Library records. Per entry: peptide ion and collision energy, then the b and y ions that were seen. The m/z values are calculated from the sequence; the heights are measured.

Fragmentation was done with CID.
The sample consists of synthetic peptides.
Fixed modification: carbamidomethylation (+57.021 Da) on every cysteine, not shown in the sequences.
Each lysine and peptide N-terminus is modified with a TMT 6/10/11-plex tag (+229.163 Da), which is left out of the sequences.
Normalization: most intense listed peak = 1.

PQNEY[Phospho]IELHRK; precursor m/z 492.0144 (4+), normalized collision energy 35
261.511|0.01 = y4+++ / 266.692|0.03 = y2++ / 304.526|0.01 = y5+++ / 327.223|0.02 = b1+ / 335.222|0.09 = y3++ /
342.220|0.12 = y6+++ / 376.276|0.07 = y1+ / 391.764|0.19 = y4++ / 423.230|0.08 = y7+++ / 455.282|0.35 = b2+ /
456.285|0.55 = y5++ / 466.244|0.21 = y8+++ / 504.259|0.14 = y9+++ / 512.827|0.54 = y6++ / 530.594|0.06 = b10+++ /
546.945|0.02 = y10+++ / 569.324|0.20 = b3+ / 634.342|1.00 = y7++ / 698.367|0.23 = b4+ / 717.337|0.01 = b9++ /
755.884|0.14 = y9++ / 941.397|0.03 = b5+

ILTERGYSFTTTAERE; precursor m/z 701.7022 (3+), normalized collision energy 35
304.162|0.26 = y2+ / 343.254|0.19 = b1+ / 404.196|0.02 = y7++ / 421.768|0.33 = b5++ / 433.204|0.06 = y3+ /
450.279|0.05 = b6++ / 456.338|0.13 = b2+ / 504.241|0.14 = y4+ / 521.246|0.01 = y9++ / 531.811|0.06 = b7++ /
557.386|0.14 = b3+ / 575.327|0.19 = b8++ / 602.778|0.01 = y10++ / 605.289|0.20 = y5+ / 631.288|0.07 = y11++ /
648.861|0.30 = b9++ / 686.429|1.00 = b4+ / 706.337|0.07 = y6+ / 709.339|0.25 = y12++ / 749.909|0.21 = b11++ /
773.860|0.04 = y13++ / 800.433|0.48 = b12++ / 807.384|0.43 = y7+ / 824.384|0.18 = y14++ / 835.951|0.49 = b13++ /
842.530|0.04 = b5+ / 880.926|0.81 = y15++ / 900.472|0.70 = b14++ / 954.453|0.24 = y8+ / 978.523|0.02 = b15++ /
1041.485|0.19 = y9+ / 1062.615|0.02 = b7+ / 1149.646|0.02 = b8+ / 1204.548|0.04 = y10+ / 1261.570|0.25 = y11+ /
1296.715|0.02 = b9+

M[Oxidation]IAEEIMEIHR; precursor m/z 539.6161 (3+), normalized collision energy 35
175.119|0.20 = y1+ / 213.135|0.05 = y3++ / 277.656|0.07 = y4++ / 312.178|0.22 = y2+ / 343.176|0.34 = y5++ /
377.206|0.29 = b1+ / 399.718|0.22 = y6++ / 425.262|0.46 = y3+ / 464.239|0.15 = y7++ / 490.290|0.39 = b2+ /
528.761|0.27 = y8++ / 554.305|0.80 = y4+ / 561.327|0.27 = b3+ / 564.279|0.07 = y9++ / 620.821|0.10 = y10++ /
685.345|1.00 = y5+ / 690.369|0.34 = b4+ / 721.865|0.46 = b10++ / 798.429|0.17 = y6+ / 819.412|0.78 = b5+ /
927.472|0.02 = y7+ / 932.496|0.29 = b6+ / 1063.536|0.05 = b7+ / 1192.579|0.02 = b8+ / 1305.663|0.05 = b9+

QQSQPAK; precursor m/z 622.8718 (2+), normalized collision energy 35
358.229|0.18 = b1+ / 376.276|0.31 = y1+ / 444.261|0.04 = y6++ / 447.313|0.03 = y2+ / 486.287|0.26 = b2+ /
544.366|1.00 = y3+ / 573.319|0.23 = b3+ / 672.424|0.07 = y4+ / 701.378|0.57 = b4+ / 759.456|0.28 = y5+ /
798.431|0.05 = b5+ / 869.468|0.23 = b6+ / 887.515|0.27 = y6+